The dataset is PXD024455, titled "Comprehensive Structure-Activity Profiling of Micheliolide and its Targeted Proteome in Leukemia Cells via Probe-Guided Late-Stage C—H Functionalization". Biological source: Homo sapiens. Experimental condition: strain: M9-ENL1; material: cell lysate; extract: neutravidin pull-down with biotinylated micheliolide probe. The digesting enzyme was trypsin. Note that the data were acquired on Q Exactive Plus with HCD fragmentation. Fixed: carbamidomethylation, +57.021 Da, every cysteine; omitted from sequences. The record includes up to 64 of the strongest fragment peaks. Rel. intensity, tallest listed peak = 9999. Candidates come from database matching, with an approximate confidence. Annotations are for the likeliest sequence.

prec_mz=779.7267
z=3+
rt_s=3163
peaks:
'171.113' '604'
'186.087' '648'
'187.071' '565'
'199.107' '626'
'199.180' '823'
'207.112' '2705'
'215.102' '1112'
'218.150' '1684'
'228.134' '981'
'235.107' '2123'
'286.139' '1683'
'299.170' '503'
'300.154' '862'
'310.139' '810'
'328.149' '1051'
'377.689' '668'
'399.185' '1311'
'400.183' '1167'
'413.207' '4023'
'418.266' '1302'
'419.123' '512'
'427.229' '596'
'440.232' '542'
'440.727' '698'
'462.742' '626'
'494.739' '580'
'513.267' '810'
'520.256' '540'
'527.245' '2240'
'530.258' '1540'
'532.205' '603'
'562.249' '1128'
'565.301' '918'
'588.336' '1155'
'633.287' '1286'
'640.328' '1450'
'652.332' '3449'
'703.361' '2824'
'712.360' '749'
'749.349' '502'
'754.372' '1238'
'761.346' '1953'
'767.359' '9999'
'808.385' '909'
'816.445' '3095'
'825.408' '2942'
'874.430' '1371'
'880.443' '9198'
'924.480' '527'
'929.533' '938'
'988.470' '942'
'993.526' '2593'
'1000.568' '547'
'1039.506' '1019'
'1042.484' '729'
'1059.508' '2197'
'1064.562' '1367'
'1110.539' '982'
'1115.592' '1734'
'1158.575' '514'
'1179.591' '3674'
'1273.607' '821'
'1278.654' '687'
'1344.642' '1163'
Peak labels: 171.113 (internal-AV) | 186.087 (internal-NA) | 187.071 (internal-DA) | 199.107 (internal-PT) | 207.112 (a2+) | 215.102 (internal-VD) | 218.150 (y2+) | 228.134 (internal-LN) | 235.107 (b2+) | 286.139 (internal-AVD) | 299.170 (internal-LNA) | 300.154 (internal-DAL) | 310.139 (internal-PTE-H2O) | 328.149 (internal-PTE) | 399.185 (internal-APTE) | 400.183 (internal-NAVD) | 418.266 (y4+) | 427.229 (internal-AQLN) | 440.727 (y8++) | 527.245 (internal-PTEAQ) | 562.249 (b5+) | 565.301 (y5+) | 588.336 (y6-CH4SO+) | 633.287 (b6+) | 640.328 (internal-PTEAQL) | 652.332 (y6+) | 703.361 (y7-CH4SO+) | 749.349 (y7-H2O+) | 761.346 (b7+) | 767.359 (y7+) | 816.445 (y8-CH4SO+) | 874.430 (b8+) | 880.443 (y8+) | 929.533 (y9-CH4SO+) | 988.470 (b9+) | 993.526 (y9+) | 1000.568 (y10-CH4SO+) | 1042.484 (b10-NH3+) | 1059.508 (b10+) | 1064.562 (y10+) | 1115.592 (y11-CH4SO+) | 1158.575 (b11+) | 1179.591 (y11+) | 1273.607 (b12+) | 1278.654 (y12+) | 1344.642 (b13+)
Proposed peptide: YAPTEAQLNAVDALIDSM(ox)SLAK
Estimated confidence: 0.99
PTMs: oxidation on M18
Molecular formula: C101H165N25O36S
Calculated monoisotopic mass: 2336.1570 Da
Error: +0.6 ppm
Bond coverage: 16 of 21
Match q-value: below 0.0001
Protein match: X-ray repair cross-complementing protein 5 (XRCC5, P13010)
Organism: Homo sapiens